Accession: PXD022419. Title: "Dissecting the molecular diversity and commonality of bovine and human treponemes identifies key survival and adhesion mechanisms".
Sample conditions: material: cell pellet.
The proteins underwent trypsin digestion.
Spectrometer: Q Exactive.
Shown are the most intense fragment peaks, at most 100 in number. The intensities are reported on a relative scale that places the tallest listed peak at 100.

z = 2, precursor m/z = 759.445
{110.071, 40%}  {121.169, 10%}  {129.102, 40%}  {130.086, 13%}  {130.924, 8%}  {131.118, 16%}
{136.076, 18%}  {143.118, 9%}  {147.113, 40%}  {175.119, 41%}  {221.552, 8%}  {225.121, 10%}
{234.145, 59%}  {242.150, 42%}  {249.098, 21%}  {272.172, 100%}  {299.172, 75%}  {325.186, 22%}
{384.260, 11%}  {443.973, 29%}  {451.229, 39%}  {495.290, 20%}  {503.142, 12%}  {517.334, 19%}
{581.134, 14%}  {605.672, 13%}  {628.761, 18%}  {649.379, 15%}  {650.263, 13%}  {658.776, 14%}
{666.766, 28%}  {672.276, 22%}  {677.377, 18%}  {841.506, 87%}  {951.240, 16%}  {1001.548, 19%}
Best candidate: IQGLQHPAGVIGLSK (0.90)
Intensity explained: 53%
Cleavages seen: 6 of 14
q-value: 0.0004
Protein: PTS sugar transporter subunit IIA (fruA, A0A0B7GQS5)
Residues whose order the peaks leave open: I1-Q2, L4-H6, P7-V10, I11-L13
Fragment ions: H immonium at 110.071; y1-H2O at 129.102; y1-NH3 at 130.086; y1 at 147.113; b2-NH3 at 225.121; y2 at 234.145; b2 at 242.150; b3 at 299.172; int(PAGV) at 325.186; int(PAGVIG) at 495.290; y5 at 517.334; a6 at 649.379; b6 at 677.377; y9 at 841.506; b10 at 1001.548